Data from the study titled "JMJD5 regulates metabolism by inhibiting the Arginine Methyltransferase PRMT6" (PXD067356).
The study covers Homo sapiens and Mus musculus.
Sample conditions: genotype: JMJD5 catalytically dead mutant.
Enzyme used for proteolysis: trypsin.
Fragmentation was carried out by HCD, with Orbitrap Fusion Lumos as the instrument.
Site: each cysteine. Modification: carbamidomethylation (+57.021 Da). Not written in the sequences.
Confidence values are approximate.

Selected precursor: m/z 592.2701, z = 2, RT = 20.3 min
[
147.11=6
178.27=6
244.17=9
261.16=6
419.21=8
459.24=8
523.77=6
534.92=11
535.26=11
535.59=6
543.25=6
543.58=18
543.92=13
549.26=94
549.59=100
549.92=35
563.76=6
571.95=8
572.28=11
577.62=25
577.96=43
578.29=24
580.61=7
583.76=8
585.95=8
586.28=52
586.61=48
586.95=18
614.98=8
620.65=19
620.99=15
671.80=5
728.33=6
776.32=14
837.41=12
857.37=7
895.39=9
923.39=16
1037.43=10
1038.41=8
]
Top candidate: RAGEMCAFNK
Certainty: probable
Mods: only the fixed ones | Formula: C48H78N16O15S2 | Mass error: -1.5 ppm | Explained intensity: 9% | Protein: Mediator of RNA polymerase II transcription subunit 14 (MED14, O60244) | Protein's organism: Homo sapiens | Neutral mass: 1182.526 Da | Order not fixed by the main ion series: R1-A7
What each peak is:
y1	147.11
y2	261.16
p-17(2+)	583.76
b7	776.32
a8	895.39
b8	923.39
b9	1037.43